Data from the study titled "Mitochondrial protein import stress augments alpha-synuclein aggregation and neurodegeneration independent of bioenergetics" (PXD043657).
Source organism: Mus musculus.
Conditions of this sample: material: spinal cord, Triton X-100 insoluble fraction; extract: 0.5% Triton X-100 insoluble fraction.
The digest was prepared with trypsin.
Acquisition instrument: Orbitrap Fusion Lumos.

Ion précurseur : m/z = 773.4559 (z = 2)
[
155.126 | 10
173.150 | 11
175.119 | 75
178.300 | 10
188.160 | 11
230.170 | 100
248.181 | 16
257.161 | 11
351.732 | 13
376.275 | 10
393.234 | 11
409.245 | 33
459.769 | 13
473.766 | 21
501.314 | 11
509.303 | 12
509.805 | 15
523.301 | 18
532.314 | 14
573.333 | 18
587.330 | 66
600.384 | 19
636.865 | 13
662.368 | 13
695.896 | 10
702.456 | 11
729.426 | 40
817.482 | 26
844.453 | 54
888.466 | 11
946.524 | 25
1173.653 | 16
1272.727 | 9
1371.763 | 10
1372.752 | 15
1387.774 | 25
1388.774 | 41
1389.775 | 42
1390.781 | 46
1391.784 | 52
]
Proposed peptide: [+229.1629]-K[+229.1629]DDEVQVVR (prob. 99%)
Calculated monoisotopic mass: 1544.8928 Da; Mass error: +2.9 ppm; Measured neutral mass: 1544.897 Da; Order taken from the database: K1-D2
Labelled peaks:
* 175.12 = y1
* 230.17 = intact tag
* 257.16 = y2-NH3
* 473.77 = b4++
* 501.31 = y4
* 523.30 = b5++
* 587.33 = b6++
* 600.38 = y5
* 636.87 = b7++
* 702.46 = b2
* 729.43 = y6
* 817.48 = b3
* 844.45 = y7
* 946.52 = b4
* 1173.65 = b6
* 1272.73 = b7